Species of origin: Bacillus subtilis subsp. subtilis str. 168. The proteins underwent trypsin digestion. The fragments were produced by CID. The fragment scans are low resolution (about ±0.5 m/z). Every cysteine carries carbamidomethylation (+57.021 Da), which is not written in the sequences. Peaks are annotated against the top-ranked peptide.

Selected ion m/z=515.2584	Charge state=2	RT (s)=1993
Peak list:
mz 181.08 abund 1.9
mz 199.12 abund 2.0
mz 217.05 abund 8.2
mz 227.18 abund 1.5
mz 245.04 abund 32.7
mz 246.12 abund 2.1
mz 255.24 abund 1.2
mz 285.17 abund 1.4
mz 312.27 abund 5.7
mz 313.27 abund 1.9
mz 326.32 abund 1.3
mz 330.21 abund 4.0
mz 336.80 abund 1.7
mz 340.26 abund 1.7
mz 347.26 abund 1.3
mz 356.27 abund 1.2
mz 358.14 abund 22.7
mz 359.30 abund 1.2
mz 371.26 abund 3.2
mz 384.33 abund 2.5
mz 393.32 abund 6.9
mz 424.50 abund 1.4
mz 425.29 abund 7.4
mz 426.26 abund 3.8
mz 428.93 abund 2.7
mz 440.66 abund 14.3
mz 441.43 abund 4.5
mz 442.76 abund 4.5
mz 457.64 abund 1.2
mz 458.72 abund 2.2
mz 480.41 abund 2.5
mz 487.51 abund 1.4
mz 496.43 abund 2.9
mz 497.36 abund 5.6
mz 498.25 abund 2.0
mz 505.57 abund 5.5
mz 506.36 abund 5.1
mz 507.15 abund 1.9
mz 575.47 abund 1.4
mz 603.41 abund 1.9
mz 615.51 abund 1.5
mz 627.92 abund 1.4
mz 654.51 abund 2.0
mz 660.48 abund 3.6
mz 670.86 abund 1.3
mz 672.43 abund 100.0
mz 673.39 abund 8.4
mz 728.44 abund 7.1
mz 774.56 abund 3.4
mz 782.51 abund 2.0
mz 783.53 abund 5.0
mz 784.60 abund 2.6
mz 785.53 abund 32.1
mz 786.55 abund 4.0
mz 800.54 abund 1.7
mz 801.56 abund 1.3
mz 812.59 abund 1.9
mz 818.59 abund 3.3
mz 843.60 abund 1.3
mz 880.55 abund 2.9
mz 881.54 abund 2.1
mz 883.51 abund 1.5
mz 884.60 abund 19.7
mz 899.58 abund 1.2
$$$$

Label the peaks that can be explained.
a2 217.05
b2 245.04
b3 358.14
b3 M+1 359.30
y7^2 393.32
y6 672.43
y6 M+1 673.39
y7 785.53
y7 M+1 786.55

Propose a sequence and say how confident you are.
DELPDLAEK
Chance of being right: 0.99
Other candidates: none found

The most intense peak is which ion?
For m/z 672.43, the assignment is y6: the last 6 residues (PDLAEK), charge 1+.

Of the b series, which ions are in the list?
b2 and b3.